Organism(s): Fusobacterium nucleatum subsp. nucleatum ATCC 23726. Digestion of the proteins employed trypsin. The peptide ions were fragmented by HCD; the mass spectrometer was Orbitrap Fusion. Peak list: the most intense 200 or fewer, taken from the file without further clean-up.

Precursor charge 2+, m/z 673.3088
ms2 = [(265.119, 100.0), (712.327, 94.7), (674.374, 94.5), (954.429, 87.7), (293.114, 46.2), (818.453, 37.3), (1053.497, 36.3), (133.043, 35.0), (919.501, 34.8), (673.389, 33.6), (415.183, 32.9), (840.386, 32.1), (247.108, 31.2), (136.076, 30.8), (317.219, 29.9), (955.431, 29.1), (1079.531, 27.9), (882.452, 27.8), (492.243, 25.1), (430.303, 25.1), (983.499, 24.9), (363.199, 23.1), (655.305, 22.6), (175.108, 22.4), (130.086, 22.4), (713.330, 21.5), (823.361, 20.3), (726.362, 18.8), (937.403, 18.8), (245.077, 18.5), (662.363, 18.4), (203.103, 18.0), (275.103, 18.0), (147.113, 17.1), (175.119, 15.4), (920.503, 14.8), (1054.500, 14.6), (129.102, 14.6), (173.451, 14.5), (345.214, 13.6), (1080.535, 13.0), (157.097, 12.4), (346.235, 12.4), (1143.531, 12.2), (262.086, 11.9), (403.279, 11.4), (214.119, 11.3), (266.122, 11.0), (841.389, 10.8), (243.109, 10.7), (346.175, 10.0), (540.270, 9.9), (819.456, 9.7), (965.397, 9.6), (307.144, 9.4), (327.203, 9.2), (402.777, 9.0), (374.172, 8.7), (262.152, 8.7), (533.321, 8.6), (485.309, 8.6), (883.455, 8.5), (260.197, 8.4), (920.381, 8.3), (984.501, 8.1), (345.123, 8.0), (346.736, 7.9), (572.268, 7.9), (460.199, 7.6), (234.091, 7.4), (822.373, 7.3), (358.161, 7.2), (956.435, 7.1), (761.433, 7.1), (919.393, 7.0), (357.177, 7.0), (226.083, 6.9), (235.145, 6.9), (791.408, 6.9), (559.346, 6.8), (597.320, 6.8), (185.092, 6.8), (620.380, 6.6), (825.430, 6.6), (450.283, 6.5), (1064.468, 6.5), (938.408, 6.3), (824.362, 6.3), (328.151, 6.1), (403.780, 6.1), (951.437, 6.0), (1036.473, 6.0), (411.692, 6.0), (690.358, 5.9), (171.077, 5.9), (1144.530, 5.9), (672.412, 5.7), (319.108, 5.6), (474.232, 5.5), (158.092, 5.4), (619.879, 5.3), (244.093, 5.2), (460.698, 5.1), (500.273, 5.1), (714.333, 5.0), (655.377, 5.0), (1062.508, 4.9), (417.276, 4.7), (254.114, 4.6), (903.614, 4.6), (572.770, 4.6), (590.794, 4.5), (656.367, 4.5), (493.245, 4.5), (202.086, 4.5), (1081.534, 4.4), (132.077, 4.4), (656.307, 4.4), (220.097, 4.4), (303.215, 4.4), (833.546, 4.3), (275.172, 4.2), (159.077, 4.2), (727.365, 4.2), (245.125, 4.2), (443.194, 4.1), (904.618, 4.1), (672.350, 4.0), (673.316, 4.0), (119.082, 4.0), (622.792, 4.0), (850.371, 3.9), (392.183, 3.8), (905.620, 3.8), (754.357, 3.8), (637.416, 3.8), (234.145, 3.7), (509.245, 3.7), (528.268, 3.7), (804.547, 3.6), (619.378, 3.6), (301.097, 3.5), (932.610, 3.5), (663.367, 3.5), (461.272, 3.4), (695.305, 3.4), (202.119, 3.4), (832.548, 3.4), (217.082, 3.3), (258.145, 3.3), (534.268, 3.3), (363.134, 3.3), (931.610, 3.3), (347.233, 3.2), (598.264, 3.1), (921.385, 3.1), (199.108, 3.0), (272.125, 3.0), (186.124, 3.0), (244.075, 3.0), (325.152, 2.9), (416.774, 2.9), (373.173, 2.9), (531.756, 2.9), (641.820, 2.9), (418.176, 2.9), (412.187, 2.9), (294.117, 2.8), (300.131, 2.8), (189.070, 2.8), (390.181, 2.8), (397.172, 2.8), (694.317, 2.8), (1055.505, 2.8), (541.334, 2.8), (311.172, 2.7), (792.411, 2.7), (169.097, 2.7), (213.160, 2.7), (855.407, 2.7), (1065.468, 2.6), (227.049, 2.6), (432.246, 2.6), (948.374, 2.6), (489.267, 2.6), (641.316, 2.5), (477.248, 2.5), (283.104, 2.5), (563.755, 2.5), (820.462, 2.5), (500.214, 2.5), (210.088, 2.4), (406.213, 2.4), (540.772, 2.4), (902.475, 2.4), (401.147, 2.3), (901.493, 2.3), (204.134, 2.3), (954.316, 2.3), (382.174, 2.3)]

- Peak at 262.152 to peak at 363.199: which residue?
  The gap equals 101.047 and corresponds to threonine (T), which has a residue mass of 101.048.

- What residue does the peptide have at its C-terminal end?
  R = arginine.

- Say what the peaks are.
  * 175.119 = y1
* 262.152 = y2
* 363.199 = y3
* 492.243 = y4
* 655.305 = y5
* 712.327 = y6
* 840.386 = y7
* 954.429 = y8
* 1053.497 = y9
* 293.114 = b2
* 392.183 = b3
* 158.092 = y1-NH3
* 245.125 = y2-NH3
* 346.175 = y3-NH3
* 474.232 = y4-H2O
* 694.317 = y6-H2O
* 695.305 = y6-NH3
* 822.373 = y7-H2O
* 823.361 = y7-NH3
* 411.692 = y7-H2O 2+
* 412.187 = y7-NH3 2+
* 937.403 = y8-NH3
* 1036.473 = y9-NH3
* 275.103 = b2-H2O
* 374.172 = b3-H2O
* 965.397 = b8-H2O
* 265.119 = a2
* 186.124 = int. VN-CO
* 214.119 = int. VN
* 243.109 = int. NQ
* 300.131 = int. NQG
* 136.076 = immonium Y
* 266.122 = a2 isotope
* 294.117 = b2 isotope
* 493.245 = y4 isotope
* 656.307 = y5 isotope
* 713.330 = y6 isotope
* 714.333 = y6 2nd isotope
* 824.362 = y7-NH3 isotope
* 841.389 = y7 isotope
* 938.408 = y8-NH3 isotope
* 955.431 = y8 isotope
* 956.435 = y8 2nd isotope
* 1054.500 = y9 isotope
* 1055.505 = y9 2nd isotope

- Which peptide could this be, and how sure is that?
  {"EYVNQGYETSR": "very likely, 90%"}